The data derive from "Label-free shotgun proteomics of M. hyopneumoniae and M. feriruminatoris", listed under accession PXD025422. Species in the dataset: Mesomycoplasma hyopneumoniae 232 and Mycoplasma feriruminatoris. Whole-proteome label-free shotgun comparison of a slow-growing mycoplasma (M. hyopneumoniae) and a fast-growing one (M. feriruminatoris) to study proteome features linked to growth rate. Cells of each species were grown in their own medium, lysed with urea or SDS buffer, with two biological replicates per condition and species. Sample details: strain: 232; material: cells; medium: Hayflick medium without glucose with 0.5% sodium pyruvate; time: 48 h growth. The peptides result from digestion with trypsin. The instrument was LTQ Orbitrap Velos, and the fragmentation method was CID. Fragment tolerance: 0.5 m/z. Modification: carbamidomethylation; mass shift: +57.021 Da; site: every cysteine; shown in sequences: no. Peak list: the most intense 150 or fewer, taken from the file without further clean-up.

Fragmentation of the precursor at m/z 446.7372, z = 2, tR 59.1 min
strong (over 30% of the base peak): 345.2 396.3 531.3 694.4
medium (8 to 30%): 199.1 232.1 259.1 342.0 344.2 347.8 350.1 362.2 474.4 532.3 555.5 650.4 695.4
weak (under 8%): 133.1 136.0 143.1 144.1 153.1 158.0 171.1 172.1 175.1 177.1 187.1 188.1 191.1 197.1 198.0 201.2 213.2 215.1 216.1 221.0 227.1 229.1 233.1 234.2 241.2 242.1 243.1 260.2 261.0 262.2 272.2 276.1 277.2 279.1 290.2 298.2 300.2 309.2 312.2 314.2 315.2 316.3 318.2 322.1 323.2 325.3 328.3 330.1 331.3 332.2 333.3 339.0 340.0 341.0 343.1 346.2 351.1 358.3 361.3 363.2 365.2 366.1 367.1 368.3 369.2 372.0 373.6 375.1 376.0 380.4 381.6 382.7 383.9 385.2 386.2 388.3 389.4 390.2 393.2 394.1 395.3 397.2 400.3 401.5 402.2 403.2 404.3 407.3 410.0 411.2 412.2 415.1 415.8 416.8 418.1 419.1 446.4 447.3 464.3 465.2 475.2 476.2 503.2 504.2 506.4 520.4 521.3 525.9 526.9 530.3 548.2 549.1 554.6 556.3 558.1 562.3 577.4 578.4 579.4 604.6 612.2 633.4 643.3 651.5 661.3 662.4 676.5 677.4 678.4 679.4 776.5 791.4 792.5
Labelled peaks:
- 175.1: y1 +R
- 232.1: y2 +G
- 345.2: y3 +I
- 531.3: y4 +W
- 694.4: y5 +Y
- 347.8: y5(2+)
- 791.4: y6 +P
- 396.3: y6(2+)
- 199.1: b2 +TP
- 362.2: b3 +Y
- 548.2: b4 +W
- 661.3: b5 +I
- 158.0: y1-NH3
- 215.1: y2-NH3
- 344.2: b3-H2O
- 171.1: a2
- 136.0: immonium Y
- 363.2: b3+i
- 532.3: y4+i
- 549.1: b4+i
- 662.4: b5+i
- 695.4: y5+i
- 792.5: y6+i
Candidates, best first:
* TPYWIGR - confident
Mods: none; Chemical formula: C43H61N11O10; Backbone bonds with an ion: 6 of 6; Source protein: 5'-nucleotidase (ushA, Q5ZZQ6); Protein positions: 471-477; Residues whose order the peaks leave open: none